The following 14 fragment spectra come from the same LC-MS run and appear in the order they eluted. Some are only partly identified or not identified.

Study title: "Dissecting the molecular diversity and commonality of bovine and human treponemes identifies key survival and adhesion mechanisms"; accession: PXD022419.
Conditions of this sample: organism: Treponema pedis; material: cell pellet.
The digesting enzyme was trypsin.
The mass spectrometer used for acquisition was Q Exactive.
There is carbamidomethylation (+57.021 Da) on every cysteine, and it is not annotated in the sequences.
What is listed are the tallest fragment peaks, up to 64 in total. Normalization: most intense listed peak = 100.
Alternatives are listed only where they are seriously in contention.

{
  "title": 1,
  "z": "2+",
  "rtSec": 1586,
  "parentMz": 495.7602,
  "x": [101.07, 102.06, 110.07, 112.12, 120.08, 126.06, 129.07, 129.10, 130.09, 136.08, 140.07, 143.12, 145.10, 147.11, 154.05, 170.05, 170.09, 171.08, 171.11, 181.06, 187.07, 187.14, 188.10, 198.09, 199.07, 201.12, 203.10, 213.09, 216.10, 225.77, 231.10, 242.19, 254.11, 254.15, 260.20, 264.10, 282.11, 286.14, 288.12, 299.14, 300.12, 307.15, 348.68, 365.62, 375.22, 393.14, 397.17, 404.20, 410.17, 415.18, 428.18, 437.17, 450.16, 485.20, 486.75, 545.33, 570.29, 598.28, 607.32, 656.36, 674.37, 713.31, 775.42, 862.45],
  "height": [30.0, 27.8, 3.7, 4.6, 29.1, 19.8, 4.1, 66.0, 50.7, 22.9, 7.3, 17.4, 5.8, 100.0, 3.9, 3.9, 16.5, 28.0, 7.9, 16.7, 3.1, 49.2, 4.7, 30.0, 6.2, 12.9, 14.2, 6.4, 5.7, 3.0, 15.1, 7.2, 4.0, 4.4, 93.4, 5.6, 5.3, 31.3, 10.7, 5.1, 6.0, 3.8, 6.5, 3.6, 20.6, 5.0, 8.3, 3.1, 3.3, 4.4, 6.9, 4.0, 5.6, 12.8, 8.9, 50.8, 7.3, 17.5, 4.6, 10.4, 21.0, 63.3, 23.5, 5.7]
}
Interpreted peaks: 147.11 is y1, 260.20 is y2, 129.10 is y1-H2O, 713.31 is b7-H2O, 545.33 is y5, 130.09 is y1-NH3, 286.14 is internal GLD, 101.07 is a1, 198.09 is b2-H2O, 102.06 is imm. E, 775.42 is y7, 674.37 is y6, 375.22 is y3, 598.28 is b6-H2O, 143.12 is internal GL-CO, 231.10 is internal TE, 203.10 is internal TE-CO, 485.20 is b5-H2O, 288.12 is internal TEG, 656.36 is y6-H2O, 486.75 is precursor-H2O 2+, 171.11 is internal GL, 242.19 is y2-H2O, 428.18 is b4-H2O, 213.09 is internal TE-H2O, 199.07 is b2-NH3, 300.12 is b3-NH3, 216.10 is b2, 862.45 is y8, 299.14 is b3-H2O, 188.10 is a2, 415.18 is internal EGLD, 187.07 is internal EG
Peptide candidates: {"QSTEGLDIK": "99%"}
Molecular formula: C41H71N11O17; Precursor error: +2.9 ppm; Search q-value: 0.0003; Protein match: Chemotaxis protein CheW (cheW-1, S6A3I6)

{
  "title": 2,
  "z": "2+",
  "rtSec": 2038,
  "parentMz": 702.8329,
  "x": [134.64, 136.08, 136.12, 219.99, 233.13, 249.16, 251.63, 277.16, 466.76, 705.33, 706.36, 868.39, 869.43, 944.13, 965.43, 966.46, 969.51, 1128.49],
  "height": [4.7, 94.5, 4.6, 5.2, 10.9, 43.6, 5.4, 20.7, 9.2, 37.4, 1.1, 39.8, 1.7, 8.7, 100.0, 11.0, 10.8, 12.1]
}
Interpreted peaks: 965.43 is y9, 136.08 is imm. Y, 249.16 is a2, 868.39 is y8, 705.33 is y7, 277.16 is b2, 1128.49 is y10
Peptide candidates: {"LYYPYGASSNNR": "90%"}
Molecular formula: C63H89N17O20; Precursor error: +3.0 ppm; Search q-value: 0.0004; Protein match: FemAB (TPE_2360, S6A924)

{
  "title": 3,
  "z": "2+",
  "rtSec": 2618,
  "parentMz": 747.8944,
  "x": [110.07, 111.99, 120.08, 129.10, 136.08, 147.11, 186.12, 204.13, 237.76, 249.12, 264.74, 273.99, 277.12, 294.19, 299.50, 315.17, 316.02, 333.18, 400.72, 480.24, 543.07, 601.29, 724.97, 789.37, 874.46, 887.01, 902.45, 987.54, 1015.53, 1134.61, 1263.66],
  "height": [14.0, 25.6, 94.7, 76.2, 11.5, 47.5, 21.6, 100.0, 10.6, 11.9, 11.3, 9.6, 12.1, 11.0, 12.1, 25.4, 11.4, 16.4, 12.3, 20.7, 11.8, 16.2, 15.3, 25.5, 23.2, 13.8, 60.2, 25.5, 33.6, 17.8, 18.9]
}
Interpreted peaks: 204.13 is y2, 120.08 is imm. F, 129.10 is y1-H2O, 902.45 is b8, 147.11 is y1, 1015.53 is b9, 789.37 is b7, 987.54 is a9, 315.17 is y3-H2O, 874.46 is a8, 186.12 is y2-H2O, 480.24 is y4, 333.18 is y3, 601.29 is b5, 277.12 is internal FE, 249.12 is internal FE-CO
Peptide candidates: {"RSELDSTLIFEGK": "99%"}
Molecular formula: C65H107N17O23; Precursor error: +1.1 ppm; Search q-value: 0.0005; Protein match: ABC transporter permease (TPE_1912, S6A4E9)

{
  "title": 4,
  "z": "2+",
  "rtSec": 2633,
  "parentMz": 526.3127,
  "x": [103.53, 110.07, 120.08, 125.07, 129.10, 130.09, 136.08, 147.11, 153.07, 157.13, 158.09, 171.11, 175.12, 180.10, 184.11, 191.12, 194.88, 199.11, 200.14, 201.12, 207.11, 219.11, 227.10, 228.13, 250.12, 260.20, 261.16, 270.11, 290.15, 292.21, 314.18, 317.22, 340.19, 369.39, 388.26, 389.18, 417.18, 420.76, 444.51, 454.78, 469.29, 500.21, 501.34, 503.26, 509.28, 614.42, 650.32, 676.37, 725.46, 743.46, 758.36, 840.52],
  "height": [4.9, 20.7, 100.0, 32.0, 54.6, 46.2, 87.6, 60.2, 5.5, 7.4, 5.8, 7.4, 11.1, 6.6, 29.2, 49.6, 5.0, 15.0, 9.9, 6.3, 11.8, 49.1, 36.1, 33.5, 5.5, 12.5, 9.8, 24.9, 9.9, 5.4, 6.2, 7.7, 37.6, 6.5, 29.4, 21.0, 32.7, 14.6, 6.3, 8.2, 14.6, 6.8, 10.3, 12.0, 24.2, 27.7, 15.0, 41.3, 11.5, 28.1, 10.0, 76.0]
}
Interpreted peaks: 840.52 is y8, 147.11 is y1, 129.10 is y1-H2O, 130.09 is y1-NH3, 340.19 is internal PEL, 388.26 is y4, 184.11 is a2, 614.42 is y6, 420.76 is y8 2+, 469.29 is y9 2+, 260.20 is y2, 725.46 is y7-H2O, 501.34 is y5, 317.22 is y3
Peptide candidates: {"NPPELIAGLK": "99%"}
Molecular formula: C48H82N12O14; Precursor error: +3.3 ppm; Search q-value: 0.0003; Protein match: cysteine-S-conjugate beta-lyase (TPE_1090, S6A3I5)

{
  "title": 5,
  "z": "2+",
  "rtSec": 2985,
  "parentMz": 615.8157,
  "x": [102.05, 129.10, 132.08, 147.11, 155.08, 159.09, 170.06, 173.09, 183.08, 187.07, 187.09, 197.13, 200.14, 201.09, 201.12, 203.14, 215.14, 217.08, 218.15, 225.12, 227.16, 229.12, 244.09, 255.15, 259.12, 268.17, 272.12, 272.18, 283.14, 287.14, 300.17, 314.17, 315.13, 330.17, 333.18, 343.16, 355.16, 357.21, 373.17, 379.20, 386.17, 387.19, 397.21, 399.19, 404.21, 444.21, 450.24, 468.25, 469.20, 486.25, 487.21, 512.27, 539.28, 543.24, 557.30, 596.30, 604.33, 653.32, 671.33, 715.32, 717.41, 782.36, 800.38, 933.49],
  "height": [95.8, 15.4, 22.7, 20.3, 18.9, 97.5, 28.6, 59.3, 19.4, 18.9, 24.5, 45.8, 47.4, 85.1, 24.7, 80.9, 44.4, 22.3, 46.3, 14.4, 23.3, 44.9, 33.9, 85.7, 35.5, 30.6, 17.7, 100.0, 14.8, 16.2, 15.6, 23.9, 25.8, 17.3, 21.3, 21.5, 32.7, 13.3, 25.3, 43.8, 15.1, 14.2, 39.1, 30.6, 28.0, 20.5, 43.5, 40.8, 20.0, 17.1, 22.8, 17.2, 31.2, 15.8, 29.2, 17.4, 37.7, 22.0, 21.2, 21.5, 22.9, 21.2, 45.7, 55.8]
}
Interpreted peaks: 201.09 is b2, 203.14 is y2, 173.09 is a2, 800.38 is b9, 468.25 is b5-H2O, 397.21 is b4-H2O, 244.09 is internal GGE, 539.28 is b6-H2O, 557.30 is b6, 315.13 is internal AGGE, 314.17 is b3, 653.32 is b8-H2O, 343.16 is internal GGEV, 671.33 is b8, 782.36 is b9-H2O, 183.08 is b2-H2O, 486.25 is b5, 357.21 is internal AITA
Peptide candidates: {"EAITAAGGEVEIA": "99%"}
Molecular formula: C52H87N13O21; Precursor error: +2.4 ppm; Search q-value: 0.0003; Protein match: Large ribosomal subunit protein bL12 (rplL, S5ZY58)

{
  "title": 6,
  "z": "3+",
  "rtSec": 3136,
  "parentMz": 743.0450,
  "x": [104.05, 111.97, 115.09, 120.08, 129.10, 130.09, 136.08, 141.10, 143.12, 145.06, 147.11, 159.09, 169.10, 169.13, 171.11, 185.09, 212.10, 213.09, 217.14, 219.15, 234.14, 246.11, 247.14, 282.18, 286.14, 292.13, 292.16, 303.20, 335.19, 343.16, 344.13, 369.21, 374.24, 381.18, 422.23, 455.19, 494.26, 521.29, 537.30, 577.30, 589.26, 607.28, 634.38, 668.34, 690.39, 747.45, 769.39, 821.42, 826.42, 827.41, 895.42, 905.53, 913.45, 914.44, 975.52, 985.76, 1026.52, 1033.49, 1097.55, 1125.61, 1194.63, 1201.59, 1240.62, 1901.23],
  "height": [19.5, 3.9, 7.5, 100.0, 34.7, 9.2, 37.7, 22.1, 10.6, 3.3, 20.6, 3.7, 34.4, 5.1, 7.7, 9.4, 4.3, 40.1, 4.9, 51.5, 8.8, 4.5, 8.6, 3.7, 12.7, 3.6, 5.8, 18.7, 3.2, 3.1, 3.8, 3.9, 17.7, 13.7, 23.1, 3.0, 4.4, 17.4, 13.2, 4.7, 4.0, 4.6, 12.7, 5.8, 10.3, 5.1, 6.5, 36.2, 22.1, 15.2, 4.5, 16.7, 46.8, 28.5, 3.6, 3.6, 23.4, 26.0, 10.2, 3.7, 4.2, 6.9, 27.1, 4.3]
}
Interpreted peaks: 913.45 is y9, 136.08 is imm. Y, 821.42 is b7, 129.10 is y1-H2O, 1033.49 is b9, 1026.52 is y10, 826.42 is y8, 147.11 is y1, 104.05 is imm. M, 303.20 is y3, 374.24 is y4, 381.18 is internal PDPA, 537.30 is y5, 286.14 is internal GEV, 690.39 is b6, 1097.55 is y11, 130.09 is y1-NH3, 1201.59 is b11, 769.39 is y7, 292.16 is b2, 668.34 is y6, 577.30 is b5, 895.42 is y9-H2O, 246.11 is internal SGT, 494.26 is internal PDPAI, 1194.63 is y12, 369.21 is internal PAIS, 344.13 is internal MPD, 282.18 is internal PAI, 292.13 is internal YAG
Peptide candidates: {"YKGEVLMPDPAISGTMYAGVK": "99%"}
Molecular formula: C100H159N23O30S2; Precursor error: +3.0 ppm; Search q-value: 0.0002; Protein match: ABC transporter periplasmic substrate-binding protein (TPE_0248, S6A7V5)

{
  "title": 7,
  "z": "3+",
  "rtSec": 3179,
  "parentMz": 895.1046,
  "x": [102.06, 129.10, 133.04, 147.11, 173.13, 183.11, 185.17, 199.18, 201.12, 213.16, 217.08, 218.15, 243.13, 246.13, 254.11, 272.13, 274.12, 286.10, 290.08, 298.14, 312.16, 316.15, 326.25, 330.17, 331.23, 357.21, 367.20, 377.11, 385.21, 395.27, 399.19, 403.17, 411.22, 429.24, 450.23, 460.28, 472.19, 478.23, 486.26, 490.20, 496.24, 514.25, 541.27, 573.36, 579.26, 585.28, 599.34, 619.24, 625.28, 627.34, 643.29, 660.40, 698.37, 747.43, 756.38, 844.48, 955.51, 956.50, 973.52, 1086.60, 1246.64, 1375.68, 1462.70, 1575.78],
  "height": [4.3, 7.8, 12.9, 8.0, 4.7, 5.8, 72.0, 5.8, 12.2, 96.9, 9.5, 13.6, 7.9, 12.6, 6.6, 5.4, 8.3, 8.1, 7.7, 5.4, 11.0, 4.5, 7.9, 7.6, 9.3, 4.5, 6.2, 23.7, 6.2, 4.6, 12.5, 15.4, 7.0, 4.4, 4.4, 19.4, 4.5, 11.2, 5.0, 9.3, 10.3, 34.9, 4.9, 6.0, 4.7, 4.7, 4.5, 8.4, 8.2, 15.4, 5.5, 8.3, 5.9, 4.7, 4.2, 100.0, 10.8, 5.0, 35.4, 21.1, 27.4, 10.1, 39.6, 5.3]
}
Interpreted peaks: 133.04 is imm. C(cam), 147.11 is y1, 129.10 is y1-H2O, 254.11 is b3-NH3, 579.26 is y5, 102.06 is imm. E
Peptide candidates: {"GNVMLAHNAENQGSLVIENLTGNCK": "60%"}
Likely co-fragmented peptide: VLISECIEPSSIEIAK/2 at m/z 894.48, with 213.16 is b2, 218.15 is y2, 326.25 is b3, 331.23 is y3, 460.28 is y4, 573.36 is y5, 660.40 is y6, 747.43 is y7, 844.48 is y8, 973.52 is y9, 1086.60 is y10, 1246.64 is y11, 1375.68 is y12, 1462.70 is y13

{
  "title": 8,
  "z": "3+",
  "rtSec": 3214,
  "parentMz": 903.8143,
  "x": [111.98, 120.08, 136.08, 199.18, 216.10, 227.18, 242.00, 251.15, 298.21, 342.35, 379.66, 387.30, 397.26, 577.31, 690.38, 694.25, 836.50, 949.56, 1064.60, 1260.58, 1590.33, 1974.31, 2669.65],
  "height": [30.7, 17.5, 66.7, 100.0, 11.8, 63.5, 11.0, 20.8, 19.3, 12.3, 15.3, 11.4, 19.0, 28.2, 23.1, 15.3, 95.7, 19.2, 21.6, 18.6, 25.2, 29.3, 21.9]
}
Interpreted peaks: 199.18 is a2, 836.50 is y8, 136.08 is imm. Y, 227.18 is b2, 1064.60 is y10, 251.15 is internal HI, 298.21 is b3, 397.26 is y3, 216.10 is internal SGA
Peptide candidates: {"IIAAGNSSGAIYNENGLDIPAVTAHIK": "60%"}

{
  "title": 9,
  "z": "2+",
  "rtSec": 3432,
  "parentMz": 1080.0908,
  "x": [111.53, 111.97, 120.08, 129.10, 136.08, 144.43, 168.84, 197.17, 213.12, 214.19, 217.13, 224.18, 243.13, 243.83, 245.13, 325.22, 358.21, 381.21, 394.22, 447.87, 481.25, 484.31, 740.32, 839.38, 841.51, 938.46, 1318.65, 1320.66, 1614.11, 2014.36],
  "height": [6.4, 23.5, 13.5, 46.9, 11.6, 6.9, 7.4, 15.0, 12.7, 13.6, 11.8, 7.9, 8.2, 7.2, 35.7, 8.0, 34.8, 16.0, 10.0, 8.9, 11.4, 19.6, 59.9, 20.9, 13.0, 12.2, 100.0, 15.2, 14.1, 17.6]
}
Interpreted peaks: 1318.65 is y13, 740.32 is y7, 129.10 is y1-H2O, 245.13 is internal PF, 358.21 is internal PFL, 839.38 is y8, 484.31 is b4, 381.21 is internal PSPV, 214.19 is a2, 120.08 is imm. F, 841.51 is b7, 938.46 is y9, 217.13 is internal PF-CO, 136.08 is imm. Y, 243.13 is internal LE, 224.18 is b2-H2O
Peptide candidates: {"KILEPFLPSPVVVGSDGNYK": "90%"}
Molecular formula: C101H159N23O29; Precursor error: -0.2 ppm; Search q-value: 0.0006; Protein match: Probable glycine dehydrogenase (decarboxylating) subunit 2 (gcvP2, S6A4C1)

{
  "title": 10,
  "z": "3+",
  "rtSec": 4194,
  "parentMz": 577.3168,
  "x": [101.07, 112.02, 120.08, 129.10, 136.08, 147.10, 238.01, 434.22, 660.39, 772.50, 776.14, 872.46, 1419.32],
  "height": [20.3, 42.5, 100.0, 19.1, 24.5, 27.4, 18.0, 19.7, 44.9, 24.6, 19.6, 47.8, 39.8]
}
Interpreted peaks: 120.08 is imm. F, 872.46 is y7, 660.39 is y5, 101.07 is imm. Q, 434.22 is y3
Peptide candidates: {"ELLGFGIQPDILVCR": "60%"}

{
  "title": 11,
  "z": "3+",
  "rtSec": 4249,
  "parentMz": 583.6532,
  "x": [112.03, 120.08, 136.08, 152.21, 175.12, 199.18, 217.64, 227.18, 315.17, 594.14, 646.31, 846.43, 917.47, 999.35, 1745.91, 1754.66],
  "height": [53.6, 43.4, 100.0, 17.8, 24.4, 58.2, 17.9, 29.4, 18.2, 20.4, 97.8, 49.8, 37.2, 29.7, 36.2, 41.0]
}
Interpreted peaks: 136.08 is imm. Y, 646.31 is y5, 199.18 is a2, 846.43 is y7, 917.47 is y8, 227.18 is b2, 175.12 is y1, 315.17 is internal SLN
Peptide candidates: {"LILDYTLASLNDLER": "90%"}
Molecular formula: C78H129N19O26; Precursor error: +1.2 ppm; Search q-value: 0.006; Protein match: Uncharacterized protein (TPE_2434, S6A1U2)

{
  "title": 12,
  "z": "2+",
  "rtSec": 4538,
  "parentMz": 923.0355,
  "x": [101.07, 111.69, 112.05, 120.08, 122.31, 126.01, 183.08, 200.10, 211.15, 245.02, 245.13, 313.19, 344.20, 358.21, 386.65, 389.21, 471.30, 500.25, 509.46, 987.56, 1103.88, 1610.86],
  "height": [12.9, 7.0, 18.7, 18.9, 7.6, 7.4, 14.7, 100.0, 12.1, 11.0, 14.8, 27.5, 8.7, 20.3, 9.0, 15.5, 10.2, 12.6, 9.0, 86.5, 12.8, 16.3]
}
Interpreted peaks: 200.10 is b2, 987.56 is y8, 313.19 is b3, 358.21 is internal IPF, 120.08 is imm. F, 389.21 is y3, 245.13 is internal PF, 183.08 is b2-NH3, 101.07 is imm. Q, 500.25 is y4-NH3, 471.30 is internal IPFL
Peptide candidates: {"AQIFTLAIPFLIQNQK": "90%"}
Molecular formula: C88H141N21O22; Precursor error: +0.2 ppm; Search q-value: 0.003; Protein match: Dicarboxylate transporter periplasmic dicarboxylate-binding protein (TPE_0280, S6A2L2)

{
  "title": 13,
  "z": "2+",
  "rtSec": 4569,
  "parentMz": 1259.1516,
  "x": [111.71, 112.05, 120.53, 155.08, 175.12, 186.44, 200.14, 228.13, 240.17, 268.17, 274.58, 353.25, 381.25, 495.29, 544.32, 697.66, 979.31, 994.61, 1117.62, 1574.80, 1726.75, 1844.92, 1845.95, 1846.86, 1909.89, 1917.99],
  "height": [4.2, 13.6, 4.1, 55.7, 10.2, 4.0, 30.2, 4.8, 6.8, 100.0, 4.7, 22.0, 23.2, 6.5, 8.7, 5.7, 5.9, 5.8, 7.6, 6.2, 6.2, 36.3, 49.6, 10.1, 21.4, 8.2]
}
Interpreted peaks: 200.14 is a2, 175.12 is y1, 544.32 is y5, 1117.62 is y10, 495.29 is b5, 1574.80 is y14-CH4SO, 228.13 is b2
Peptide candidates: {"NIPGLLPSSSTWM(+15.99)FAQNIANLAR": "90%"}
Molecular formula: C112H177N31O33S; Precursor error: +1.6 ppm; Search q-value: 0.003; Protein match: proton-translocating NAD(P)(+) transhydrogenase (TPE_1738, S5ZNP3)

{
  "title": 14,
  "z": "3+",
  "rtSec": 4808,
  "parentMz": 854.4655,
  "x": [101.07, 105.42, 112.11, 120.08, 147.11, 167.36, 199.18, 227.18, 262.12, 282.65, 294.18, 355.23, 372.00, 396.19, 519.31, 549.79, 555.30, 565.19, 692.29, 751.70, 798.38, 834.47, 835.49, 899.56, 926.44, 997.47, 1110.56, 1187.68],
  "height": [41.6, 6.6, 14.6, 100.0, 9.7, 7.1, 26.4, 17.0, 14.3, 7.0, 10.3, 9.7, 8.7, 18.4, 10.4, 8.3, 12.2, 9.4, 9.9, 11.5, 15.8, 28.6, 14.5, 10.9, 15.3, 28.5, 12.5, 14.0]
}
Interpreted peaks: 120.08 is imm. F, 101.07 is imm. Q, 997.47 is y8, 199.18 is a2, 227.18 is b2, 798.38 is y6, 926.44 is y7, 262.12 is internal FN, 1110.56 is y9, 555.30 is y4, 294.18 is y2, 147.11 is y1, 355.23 is b3
Peptide candidates: {"LLQPLPSQTVFNILAQNENFFK": "90%"}
Molecular formula: C120H185N29O33; Precursor error: +2.2 ppm; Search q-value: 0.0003; Protein match: Lipoprotein (TPE_2011, S5ZVZ0)